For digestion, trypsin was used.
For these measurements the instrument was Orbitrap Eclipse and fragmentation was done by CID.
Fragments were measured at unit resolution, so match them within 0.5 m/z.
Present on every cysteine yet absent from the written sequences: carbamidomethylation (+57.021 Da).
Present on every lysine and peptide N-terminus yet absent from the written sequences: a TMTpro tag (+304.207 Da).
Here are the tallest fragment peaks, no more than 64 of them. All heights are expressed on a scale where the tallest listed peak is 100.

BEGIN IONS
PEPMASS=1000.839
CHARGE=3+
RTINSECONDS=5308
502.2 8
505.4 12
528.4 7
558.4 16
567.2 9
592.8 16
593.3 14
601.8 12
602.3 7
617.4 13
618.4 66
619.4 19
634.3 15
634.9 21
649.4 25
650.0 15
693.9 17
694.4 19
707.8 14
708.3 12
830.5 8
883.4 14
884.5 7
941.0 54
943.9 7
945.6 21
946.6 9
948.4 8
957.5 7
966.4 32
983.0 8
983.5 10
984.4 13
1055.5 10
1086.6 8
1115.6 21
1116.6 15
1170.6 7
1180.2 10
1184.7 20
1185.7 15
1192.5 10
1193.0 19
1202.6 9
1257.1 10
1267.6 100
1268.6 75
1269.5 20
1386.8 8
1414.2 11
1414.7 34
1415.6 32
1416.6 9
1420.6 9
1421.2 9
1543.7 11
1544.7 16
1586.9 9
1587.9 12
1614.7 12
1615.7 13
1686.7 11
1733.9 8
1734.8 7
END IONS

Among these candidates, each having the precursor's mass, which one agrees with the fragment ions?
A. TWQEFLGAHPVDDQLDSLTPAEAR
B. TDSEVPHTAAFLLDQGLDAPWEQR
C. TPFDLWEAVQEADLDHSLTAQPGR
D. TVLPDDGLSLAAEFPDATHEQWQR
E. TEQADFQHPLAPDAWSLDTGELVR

TVLPDDGLSLAAEFPDATHEQWQR, candidate D.

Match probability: 0.99
Peak annotations: 505.4: b2, 528.4: y8(2+), 602.3: b9(2+), 617.4: y4, 618.4: b3, 619.4: b3 13C, 634.3: y10(2+), 707.8: y11(2+), 830.5: b5, 883.4: y6, 884.5: y6 13C, 943.9: y16(2+), 945.6: b6, 946.6: b6 13C, 984.4: y7, 1055.5: y8, 1115.6: b8, 1116.6: b8 13C, 1170.6: y9, 1184.7: b9-H2O, 1185.7: b9-H2O 13C, 1193.0: b20(2+), 1202.6: b9, 1257.1: b21(2+), 1267.6: y10, 1268.6: y10 13C, 1386.8: b11, 1414.2: b23(2+), 1414.7: y11, 1415.6: y11 13C, 1543.7: y12, 1586.9: b13, 1614.7: y13, 1615.7: y13 13C, 1733.9: b14, 1734.8: b14 13C